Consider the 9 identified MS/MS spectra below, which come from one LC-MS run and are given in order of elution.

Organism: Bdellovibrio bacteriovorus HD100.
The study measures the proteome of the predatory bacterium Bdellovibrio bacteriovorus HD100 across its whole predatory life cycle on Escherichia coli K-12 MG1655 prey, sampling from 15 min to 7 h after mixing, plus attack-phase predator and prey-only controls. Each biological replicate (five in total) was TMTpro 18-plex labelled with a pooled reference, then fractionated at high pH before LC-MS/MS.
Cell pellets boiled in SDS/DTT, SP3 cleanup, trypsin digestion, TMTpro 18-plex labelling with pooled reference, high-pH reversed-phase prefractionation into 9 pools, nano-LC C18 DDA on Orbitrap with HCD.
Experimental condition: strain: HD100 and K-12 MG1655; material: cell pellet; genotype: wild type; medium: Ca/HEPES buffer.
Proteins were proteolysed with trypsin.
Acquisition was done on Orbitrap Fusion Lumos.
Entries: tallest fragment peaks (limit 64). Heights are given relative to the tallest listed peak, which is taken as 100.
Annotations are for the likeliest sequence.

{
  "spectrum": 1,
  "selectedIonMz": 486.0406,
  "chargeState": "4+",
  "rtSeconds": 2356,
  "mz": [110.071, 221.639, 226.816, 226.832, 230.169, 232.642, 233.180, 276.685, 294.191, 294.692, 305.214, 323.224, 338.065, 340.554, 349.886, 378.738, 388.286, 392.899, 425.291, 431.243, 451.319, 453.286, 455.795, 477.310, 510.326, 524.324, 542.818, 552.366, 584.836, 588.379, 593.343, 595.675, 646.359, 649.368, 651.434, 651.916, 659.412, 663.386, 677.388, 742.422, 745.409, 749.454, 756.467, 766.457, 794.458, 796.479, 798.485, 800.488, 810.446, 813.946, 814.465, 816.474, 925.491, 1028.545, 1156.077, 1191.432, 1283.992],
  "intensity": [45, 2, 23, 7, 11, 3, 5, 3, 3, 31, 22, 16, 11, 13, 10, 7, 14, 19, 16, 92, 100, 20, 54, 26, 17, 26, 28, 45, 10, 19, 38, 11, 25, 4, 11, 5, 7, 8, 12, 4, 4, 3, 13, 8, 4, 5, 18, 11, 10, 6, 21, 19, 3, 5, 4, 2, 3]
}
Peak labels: {"110.07": "imm H", "294.69": "y2^2+", "305.21": "whole tag", "378.74": "y4^2+", "451.32": "y1", "542.82": "b4^2+", "588.38": "y2", "593.34": "b5^2+", "659.41": "y3", "677.39": "b7^2+", "756.47": "y4"}
First choice: [TMTpro]-DK[TMTpro]TMTPAHK[TMTpro]
Match confidence: confident, 99%
Mass error: -0.1 ppm; Species: Bdellovibrio bacteriovorus

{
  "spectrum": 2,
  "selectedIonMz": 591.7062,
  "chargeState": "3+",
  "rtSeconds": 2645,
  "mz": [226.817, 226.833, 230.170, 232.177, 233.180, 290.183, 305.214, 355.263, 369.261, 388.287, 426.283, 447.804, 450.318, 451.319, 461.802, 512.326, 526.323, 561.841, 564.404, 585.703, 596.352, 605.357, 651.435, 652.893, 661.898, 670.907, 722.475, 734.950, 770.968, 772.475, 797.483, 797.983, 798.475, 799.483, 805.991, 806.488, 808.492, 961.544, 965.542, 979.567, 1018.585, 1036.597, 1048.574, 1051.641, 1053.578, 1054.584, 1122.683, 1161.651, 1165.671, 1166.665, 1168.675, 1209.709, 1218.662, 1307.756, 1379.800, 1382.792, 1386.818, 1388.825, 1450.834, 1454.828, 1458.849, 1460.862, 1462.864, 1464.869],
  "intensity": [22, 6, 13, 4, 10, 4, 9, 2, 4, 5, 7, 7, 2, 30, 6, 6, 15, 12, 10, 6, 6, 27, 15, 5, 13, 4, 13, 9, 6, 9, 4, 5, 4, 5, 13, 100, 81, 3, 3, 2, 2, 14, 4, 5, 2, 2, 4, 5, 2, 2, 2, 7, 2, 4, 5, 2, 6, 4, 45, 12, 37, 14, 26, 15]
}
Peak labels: {"305.21": "whole tag", "369.26": "b1^2+", "426.28": "b3^2+", "451.32": "y1", "461.80": "b4^2+", "526.32": "b5^2+", "561.84": "b6^2+", "564.40": "y2", "585.70": "precursor-H2O^3+", "596.35": "b7-H2O^2+", "605.36": "b7^2+", "651.44": "y3", "652.89": "b8-H2O^2+", "661.90": "b8^2+", "722.48": "y4", "979.57": "y7", "1018.59": "y8-H2O", "1036.60": "y8", "1051.64": "b5", "1122.68": "b6", "1209.71": "b7"}
First choice: [TMTpro]-K[TMTpro]GGAEASIK[TMTpro]
Match confidence: confident, 99%
Mass error: -0.6 ppm; Species: Bdellovibrio bacteriovorus

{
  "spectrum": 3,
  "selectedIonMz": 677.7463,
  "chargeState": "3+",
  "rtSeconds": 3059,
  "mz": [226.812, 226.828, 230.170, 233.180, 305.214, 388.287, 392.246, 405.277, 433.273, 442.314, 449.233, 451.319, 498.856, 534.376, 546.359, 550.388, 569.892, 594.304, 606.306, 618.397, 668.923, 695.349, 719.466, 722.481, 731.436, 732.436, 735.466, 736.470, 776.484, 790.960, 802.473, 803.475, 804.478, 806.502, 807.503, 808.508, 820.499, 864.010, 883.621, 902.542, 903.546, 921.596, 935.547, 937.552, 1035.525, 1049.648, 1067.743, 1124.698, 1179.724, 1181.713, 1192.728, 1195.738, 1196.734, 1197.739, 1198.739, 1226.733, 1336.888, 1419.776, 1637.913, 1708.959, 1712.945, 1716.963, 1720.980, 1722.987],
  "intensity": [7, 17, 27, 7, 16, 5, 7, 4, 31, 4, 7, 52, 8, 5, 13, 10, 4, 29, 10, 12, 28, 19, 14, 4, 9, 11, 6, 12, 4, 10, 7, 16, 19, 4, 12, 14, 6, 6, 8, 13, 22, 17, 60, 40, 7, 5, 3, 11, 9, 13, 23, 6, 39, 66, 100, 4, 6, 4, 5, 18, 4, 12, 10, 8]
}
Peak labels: {"305.21": "whole tag", "392.25": "b1", "442.31": "y2^2+", "451.32": "y1", "498.86": "y3^2+", "534.38": "y4^2+", "569.89": "y5^2+", "594.30": "b3", "695.35": "b4", "719.47": "y8^2+", "790.96": "b10^2+", "820.50": "y10^2+", "883.62": "y2", "1035.53": "b8", "1067.74": "y4", "1336.89": "y7"}
First choice: [TMTpro]-SSDTPTAALK[TMTpro]K[TMTpro]
Match confidence: confident, 99%
Mass error: -1.1 ppm; Species: Bdellovibrio bacteriovorus
Probable co-eluting peptide: [TMTpro]-QLANAVK[TMTpro], charge 2, m/z 676.43; its peaks: b2 546.36, y2 550.39, b4 731.44, y4 735.47, b5 802.47, y5 806.50

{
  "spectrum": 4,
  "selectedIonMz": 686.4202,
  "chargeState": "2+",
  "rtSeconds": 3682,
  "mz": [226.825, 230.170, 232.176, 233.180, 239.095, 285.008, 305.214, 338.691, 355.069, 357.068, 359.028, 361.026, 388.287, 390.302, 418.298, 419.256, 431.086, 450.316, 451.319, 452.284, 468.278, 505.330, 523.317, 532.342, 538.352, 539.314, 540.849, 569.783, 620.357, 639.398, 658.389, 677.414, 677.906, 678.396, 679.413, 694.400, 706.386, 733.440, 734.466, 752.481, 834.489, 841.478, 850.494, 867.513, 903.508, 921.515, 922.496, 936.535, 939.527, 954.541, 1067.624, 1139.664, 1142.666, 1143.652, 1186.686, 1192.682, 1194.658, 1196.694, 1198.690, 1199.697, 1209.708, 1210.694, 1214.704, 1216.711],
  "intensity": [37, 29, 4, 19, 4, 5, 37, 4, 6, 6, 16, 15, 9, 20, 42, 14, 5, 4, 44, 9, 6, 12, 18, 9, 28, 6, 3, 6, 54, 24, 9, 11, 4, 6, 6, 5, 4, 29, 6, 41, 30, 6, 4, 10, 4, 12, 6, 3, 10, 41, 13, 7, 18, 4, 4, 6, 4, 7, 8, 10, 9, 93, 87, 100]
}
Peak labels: {"305.21": "whole tag", "390.30": "a1", "418.30": "b1", "451.32": "y1", "505.33": "b2", "538.35": "y2", "620.36": "b3", "639.40": "y3", "677.41": "precursor-H2O^2+", "677.91": "precursor-NH3^2+", "733.44": "b4", "734.47": "y4-H2O", "752.48": "y4", "834.49": "b5", "867.51": "y5", "903.51": "b6-H2O", "921.52": "b6", "936.54": "y6-H2O", "954.54": "y6"}
First choice: [TMTpro]-LSDLTSK[TMTpro]
Match confidence: confident, 99%
Mass error: -0.6 ppm; Species: Bdellovibrio bacteriovorus

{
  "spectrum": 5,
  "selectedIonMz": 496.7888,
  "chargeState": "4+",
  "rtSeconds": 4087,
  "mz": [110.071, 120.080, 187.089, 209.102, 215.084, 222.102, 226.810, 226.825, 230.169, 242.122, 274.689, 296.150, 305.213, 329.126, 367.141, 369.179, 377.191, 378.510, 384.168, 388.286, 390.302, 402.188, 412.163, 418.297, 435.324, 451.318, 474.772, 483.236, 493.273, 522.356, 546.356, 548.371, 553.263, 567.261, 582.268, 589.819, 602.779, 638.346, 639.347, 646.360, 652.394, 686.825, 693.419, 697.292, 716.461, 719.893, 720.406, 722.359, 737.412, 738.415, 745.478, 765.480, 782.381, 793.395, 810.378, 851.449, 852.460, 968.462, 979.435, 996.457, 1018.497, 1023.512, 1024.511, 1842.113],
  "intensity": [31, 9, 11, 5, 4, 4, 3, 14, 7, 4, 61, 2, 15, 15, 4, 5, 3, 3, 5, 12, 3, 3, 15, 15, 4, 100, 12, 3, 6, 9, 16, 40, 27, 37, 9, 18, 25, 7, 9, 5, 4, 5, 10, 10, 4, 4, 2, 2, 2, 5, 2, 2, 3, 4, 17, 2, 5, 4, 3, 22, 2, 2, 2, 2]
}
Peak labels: {"120.08": "imm F", "305.21": "whole tag", "390.30": "a1", "418.30": "b1", "451.32": "y1", "474.77": "y5^2+", "546.36": "b2", "589.82": "y7^2+", "646.36": "y8^2+", "693.42": "b3", "719.89": "y9^2+"}
First choice: [TMTpro]-IQFLTEPDREK[TMTpro]
Match confidence: confident, 99%
Mass error: -1.3 ppm; Species: Bdellovibrio bacteriovorus

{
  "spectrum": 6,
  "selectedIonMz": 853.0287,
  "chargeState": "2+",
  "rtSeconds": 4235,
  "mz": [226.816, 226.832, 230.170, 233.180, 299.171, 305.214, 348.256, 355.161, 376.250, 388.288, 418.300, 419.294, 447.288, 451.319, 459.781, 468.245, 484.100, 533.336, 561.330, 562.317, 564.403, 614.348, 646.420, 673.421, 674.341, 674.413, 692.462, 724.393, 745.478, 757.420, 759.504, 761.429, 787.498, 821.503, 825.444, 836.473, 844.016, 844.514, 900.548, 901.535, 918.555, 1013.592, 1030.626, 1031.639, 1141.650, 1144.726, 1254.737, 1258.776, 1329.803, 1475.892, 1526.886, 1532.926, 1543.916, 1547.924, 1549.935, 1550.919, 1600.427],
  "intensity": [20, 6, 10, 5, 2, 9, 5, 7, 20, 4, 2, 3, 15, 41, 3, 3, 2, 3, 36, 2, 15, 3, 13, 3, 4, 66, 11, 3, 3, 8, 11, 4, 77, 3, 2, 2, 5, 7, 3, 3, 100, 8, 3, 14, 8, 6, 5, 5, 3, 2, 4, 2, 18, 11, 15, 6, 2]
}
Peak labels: {"299.17": "ANL internal", "305.21": "whole tag", "348.26": "a1", "355.16": "PEQ internal", "376.25": "b1", "419.29": "a2", "447.29": "b2", "451.32": "y1", "459.78": "y5^2+", "468.25": "LPEQ internal", "533.34": "a3", "561.33": "b3", "564.40": "y2", "646.42": "a4", "674.41": "b4", "692.46": "y3", "759.50": "a5", "787.50": "b5", "821.50": "y4", "844.02": "precursor-H2O^2+", "844.51": "precursor-NH3^2+", "900.55": "y5-H2O", "901.54": "y5-NH3", "918.56": "y5", "1013.59": "b7", "1031.64": "y6", "1141.65": "b8", "1144.73": "y7", "1254.74": "b9", "1258.78": "y8", "1329.80": "y9"}
First choice: [TMTpro]-AANLLPEQIK[TMTpro]
Match confidence: confident, 99%
Mass error: -0.1 ppm; Species: Bdellovibrio bacteriovorus

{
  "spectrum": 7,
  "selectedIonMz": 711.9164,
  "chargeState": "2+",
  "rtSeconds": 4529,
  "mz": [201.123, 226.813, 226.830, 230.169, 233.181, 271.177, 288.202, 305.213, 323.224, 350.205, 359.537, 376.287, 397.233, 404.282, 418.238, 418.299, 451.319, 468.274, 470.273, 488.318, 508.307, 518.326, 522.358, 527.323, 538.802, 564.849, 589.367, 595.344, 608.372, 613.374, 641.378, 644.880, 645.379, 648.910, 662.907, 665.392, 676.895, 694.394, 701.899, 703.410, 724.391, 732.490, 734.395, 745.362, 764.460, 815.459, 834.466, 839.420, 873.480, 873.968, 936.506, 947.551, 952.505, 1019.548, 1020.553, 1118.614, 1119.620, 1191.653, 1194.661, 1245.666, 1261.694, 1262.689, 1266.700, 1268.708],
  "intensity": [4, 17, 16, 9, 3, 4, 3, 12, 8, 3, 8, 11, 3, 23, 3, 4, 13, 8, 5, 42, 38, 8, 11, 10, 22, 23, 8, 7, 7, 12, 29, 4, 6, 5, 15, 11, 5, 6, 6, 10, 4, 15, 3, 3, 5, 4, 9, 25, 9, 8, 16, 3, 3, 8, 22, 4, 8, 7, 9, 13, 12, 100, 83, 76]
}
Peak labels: {"271.18": "y2-NH3", "288.20": "y2", "305.21": "whole tag", "376.29": "a1", "404.28": "b1", "589.37": "y5", "608.37": "b3", "815.46": "y7", "834.47": "b5", "947.55": "b6", "1019.55": "y9"}
First choice: [TMTpro]-VFGPELSTLR
Match confidence: fairly confident, 90%
Mass error: -1.4 ppm; Species: Bdellovibrio bacteriovorus

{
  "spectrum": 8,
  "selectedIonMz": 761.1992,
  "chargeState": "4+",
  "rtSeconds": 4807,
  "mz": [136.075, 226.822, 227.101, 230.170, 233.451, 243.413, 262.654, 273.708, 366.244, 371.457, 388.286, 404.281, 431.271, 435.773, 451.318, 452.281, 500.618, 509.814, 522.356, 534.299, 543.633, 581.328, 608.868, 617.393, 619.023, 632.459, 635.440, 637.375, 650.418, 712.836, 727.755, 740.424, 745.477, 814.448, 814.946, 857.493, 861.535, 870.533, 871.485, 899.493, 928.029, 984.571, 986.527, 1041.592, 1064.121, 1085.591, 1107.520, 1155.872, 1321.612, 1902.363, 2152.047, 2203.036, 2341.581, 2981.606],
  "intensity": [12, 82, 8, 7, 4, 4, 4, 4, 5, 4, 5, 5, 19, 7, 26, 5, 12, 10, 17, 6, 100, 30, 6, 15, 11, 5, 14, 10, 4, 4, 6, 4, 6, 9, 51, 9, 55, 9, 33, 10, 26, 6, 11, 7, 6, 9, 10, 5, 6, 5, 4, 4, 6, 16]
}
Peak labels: {"227.10": "PE internal", "431.27": "y5^2+", "451.32": "y1", "500.62": "b9^3+", "509.81": "b4^2+", "522.36": "y2", "543.63": "b10^3+", "581.33": "b11^3+", "608.87": "b6^2+", "619.02": "b12^3+", "635.44": "y3", "637.38": "b7^2+", "727.76": "b15^3+", "814.95": "b10^2+", "861.54": "y5", "871.49": "b11^2+", "928.03": "b12^2+", "984.57": "b13^2+", "1041.59": "b14^2+"}
First choice: [TMTpro]-HK[TMTpro]GSPTGPEEILINVPELAK[TMTpro]
Match confidence: confident, 99%
Mass error: -2.2 ppm; Species: Bdellovibrio bacteriovorus

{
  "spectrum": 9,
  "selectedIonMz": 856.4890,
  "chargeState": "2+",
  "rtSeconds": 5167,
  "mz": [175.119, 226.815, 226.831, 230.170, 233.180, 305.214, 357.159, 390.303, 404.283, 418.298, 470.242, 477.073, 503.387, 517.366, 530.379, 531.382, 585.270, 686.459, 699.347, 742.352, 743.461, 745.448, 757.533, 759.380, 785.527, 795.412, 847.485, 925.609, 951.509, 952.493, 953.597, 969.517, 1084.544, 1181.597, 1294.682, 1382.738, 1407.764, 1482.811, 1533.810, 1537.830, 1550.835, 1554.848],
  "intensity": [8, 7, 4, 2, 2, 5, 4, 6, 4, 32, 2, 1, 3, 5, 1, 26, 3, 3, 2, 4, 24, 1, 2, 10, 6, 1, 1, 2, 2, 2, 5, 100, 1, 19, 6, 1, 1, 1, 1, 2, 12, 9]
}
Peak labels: {"175.12": "y1", "305.21": "whole tag", "357.16": "PGMA internal", "390.30": "a1", "418.30": "b1", "470.24": "PGMAI internal", "503.39": "a2", "531.38": "b2", "585.27": "PGMAID internal", "742.35": "y7-NH3", "743.46": "b4", "759.38": "y7", "847.49": "precursor-H2O^2+", "925.61": "a6", "951.51": "y9-H2O", "952.49": "y9-NH3", "953.60": "b6", "969.52": "y9", "1084.54": "y10", "1181.60": "y11", "1294.68": "y12"}
First choice: [TMTpro]-LLPDPIPGMAIDR
Match confidence: confident, 99%
Mass error: -1.7 ppm; Species: Bdellovibrio bacteriovorus